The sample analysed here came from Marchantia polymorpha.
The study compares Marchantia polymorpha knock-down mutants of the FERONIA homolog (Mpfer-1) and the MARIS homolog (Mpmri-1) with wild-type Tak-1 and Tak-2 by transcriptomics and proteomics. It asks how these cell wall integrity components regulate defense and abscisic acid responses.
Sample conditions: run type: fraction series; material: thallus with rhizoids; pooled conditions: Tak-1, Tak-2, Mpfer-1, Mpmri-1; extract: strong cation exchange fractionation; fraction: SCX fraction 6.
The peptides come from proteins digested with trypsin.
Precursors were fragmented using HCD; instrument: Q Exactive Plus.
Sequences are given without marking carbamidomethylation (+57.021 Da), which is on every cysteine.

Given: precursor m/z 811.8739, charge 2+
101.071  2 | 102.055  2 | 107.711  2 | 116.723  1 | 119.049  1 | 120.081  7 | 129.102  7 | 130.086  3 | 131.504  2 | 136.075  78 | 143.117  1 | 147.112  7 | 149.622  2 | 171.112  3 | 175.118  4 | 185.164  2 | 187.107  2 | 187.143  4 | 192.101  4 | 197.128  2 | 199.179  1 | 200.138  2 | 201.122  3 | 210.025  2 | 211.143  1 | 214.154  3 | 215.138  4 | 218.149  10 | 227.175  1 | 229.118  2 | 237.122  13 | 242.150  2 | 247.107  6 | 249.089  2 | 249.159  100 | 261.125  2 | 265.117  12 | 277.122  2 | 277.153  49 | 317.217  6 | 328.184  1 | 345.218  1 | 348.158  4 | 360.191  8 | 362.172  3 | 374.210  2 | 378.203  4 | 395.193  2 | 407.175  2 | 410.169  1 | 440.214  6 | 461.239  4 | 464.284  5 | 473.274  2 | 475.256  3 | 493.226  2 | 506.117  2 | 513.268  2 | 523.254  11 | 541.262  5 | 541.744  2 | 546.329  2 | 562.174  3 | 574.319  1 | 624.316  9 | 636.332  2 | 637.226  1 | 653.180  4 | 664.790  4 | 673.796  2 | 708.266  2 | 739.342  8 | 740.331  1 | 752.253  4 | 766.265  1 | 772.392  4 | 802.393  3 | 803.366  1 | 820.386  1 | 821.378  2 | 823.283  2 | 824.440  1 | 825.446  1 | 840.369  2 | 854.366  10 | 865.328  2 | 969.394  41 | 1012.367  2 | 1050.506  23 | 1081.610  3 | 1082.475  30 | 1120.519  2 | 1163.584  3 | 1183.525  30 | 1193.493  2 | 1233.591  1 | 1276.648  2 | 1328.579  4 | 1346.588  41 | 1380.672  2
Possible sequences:
1. YIYTIDDDCFVAK: near certain
PTMs: only the fixed ones | Molecular formula: C74H107N15O24S | Monoisotopic mass: 1621.7334 Da | Intensity explained: 79% | Bond coverage: 11 of 12 | Neutral mass: 1621.733 Da | Order taken from the database: Y1-I2
Matched peaks:
| m/z | ion |
|---|---|
| 120.081 | imm F |
| 129.102 | y1-H2O |
| 130.086 | y1-NH3 |
| 136.075 | imm Y |
| 143.117 | VA-CO internal |
| 147.112 | y1 |
| 171.112 | VA internal |
| 187.143 | TI-CO internal |
| 197.128 | TI-H2O internal |
| 200.138 | y2-H2O |
| 201.122 | y2-NH3 |
| 215.138 | TI internal |
| 218.149 | y2 |
| 229.118 | ID internal |
| 237.122 | YT-CO internal |
| 247.107 | YT-H2O internal |
| 249.159 | a2 |
| 265.117 | YT internal |
| 277.153 | b2 |
| 317.217 | y3 |
| 360.191 | IYT-H2O internal |
| 378.203 | IYT internal |
| 407.175 | CFV internal |
| 440.214 | b3 |
| 464.284 | y4 |
| 493.226 | YTID internal |
| 506.117 | DDDC internal |
| 513.268 | a4 |
| 523.254 | b4-H2O |
| 541.262 | b4 |
| 541.744 | y9²⁺ |
| 624.316 | y5 |
| 636.332 | b5-H2O |
| 664.790 | y11-H2O²⁺ |
| 673.796 | y11²⁺ |
| 739.342 | y6 |
| 854.366 | y7 |
| 969.394 | y8 |
| 1082.475 | y9 |
| 1183.525 | y10 |
| 1328.579 | y11-H2O |
| 1346.588 | y11 |